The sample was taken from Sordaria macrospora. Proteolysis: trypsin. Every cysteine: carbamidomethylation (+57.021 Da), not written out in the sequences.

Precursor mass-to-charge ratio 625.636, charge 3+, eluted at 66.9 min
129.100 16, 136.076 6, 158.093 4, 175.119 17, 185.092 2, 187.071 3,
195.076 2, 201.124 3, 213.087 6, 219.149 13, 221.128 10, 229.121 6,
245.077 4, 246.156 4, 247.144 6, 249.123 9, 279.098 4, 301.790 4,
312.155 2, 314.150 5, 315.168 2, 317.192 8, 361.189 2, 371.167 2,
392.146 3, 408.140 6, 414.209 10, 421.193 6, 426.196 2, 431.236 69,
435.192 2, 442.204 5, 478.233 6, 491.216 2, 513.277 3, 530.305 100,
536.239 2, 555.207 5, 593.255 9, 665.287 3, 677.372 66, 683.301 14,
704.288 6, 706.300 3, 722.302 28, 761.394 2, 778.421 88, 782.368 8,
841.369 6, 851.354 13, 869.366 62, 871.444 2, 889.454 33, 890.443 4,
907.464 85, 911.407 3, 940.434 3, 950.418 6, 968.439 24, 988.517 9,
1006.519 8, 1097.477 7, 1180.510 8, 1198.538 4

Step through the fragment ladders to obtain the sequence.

The precursor, m/z 625.636 with charge state 3+, has neutral mass 1873.886 Da.

We read the y series from the C-terminus, starting from water plus a proton (19.018):
y1 175.119: +156.101 = R
y2 246.156: +71.037 = A
y3 317.192: +71.036 = A
y4 431.236: +114.044 = N
y5 530.305: +99.069 = V
y6 677.372: +147.067 = F
y7 778.421: +101.049 = T
y8 907.464: +129.043 = E
y9 1006.519: +99.055 = V
Step from the final y ion to the whole peptide (MH+): 868.37 = an unassigned stretch

b series, read from the N-terminus, beginning at a proton (1.007):
b(n) 187.071: +186.064 = a gap that fits W, or A + D, or E + G (order open)
b(n) 315.168: +128.097 = K
b(n) 478.233: +163.065 = Y
b(n) 593.255: +115.022 = D
b(n) 722.302: +129.047 = E
b(n) 869.366: +147.064 = F
b(n) 968.439: +99.073 = V
b(n) 1097.477: +129.038 = E
b(n) 1198.538: +101.061 = T

Reading, N- to C-terminus: <gap 186.064>KYDEFVETFVNAAR (unresolved stretches are given as masses).

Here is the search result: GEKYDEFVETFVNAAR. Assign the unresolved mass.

186.064 = GE (calculated 186.064)
Peptide mass: 1873.885 Da (calculated).

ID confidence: 99%
Peaks accounted for: {"136.076": "Imm-Y", "158.093": "y1-17", "175.119": "y1", "187.071": "b2", "201.124": "internal VE-28", "219.149": "internal FV-28", "221.128": "internal TF-28", "229.121": "internal VE", "245.077": "internal DE", "246.156": "y2", "247.144": "internal FV", "249.123": "internal TF", "279.098": "internal YD", "315.168": "b3", "317.192": "y3", "361.189": "internal FVN", "392.146": "internal DEF", "408.140": "internal YDE", "414.209": "y4-17", "431.236": "y4", "435.192": "b7^2", "478.233": "b4", "491.216": "internal DEFV", "513.277": "y5-17", "530.305": "y5", "536.239": "internal EKYD", "555.207": "internal YDEF", "593.255": "b5", "677.372": "y6", "704.288": "b6-18", "722.302": "b6", "761.394": "y7-17", "778.421": "y7", "841.369": "a7", "851.354": "b7-18", "869.366": "b7", "889.454": "y8-18", "890.443": "y8-17", "907.464": "y8", "950.418": "b8-18", "968.439": "b8", "988.517": "y9-18", "1006.519": "y9", "1097.477": "b9", "1180.510": "b10-18", "1198.538": "b10"}